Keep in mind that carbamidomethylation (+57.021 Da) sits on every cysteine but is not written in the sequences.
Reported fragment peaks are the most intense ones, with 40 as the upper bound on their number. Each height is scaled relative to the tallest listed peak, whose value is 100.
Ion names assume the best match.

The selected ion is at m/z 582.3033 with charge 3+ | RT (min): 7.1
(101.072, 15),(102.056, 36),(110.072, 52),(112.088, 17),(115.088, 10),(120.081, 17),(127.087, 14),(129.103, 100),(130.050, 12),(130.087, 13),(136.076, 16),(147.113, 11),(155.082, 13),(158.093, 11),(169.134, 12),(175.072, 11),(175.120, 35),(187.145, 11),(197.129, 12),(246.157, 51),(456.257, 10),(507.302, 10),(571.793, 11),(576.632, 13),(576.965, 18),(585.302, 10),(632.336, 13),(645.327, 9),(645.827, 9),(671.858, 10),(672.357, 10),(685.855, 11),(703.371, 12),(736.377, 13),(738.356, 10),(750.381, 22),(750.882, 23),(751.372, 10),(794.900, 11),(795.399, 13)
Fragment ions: 175.120 -> y1, 246.157 -> y2, 632.336 -> y6, 703.371 -> y7, 645.327 -> y12++, 738.356 -> y14++, 794.900 -> y15++, 456.257 -> b4, 585.302 -> b5, 685.855 -> b13++, 750.381 -> b14++, 158.093 -> y1-NH3, 571.793 -> y11-H2O++, 127.087 -> b2-NH3++, 795.399 -> b7-NH3, 576.632 -> precursor-NH3+++, 102.056 -> immonium E, 112.088 -> immonium R-NH3, 576.965 -> precursor-NH3+++ M+1, 645.827 -> y12++ M+1, 750.882 -> b14++ M+1
Plausible peptides:
* RLGEERATEAGSLEAR 0.99
Modified residues: none
Elemental formula: C70H121N25O27
Precursor error: +1.0 ppm
Intensity explained: 50%
Bonds covered: 9 of 15
Organism: Homo sapiens
Measured neutral mass: 1743.888 Da
Order not fixed by the main ion series: G3-E4, R6-E9, G11-L13

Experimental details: Species: Homo sapiens. Digestion: trypsin. Ion dissociation was performed by HCD.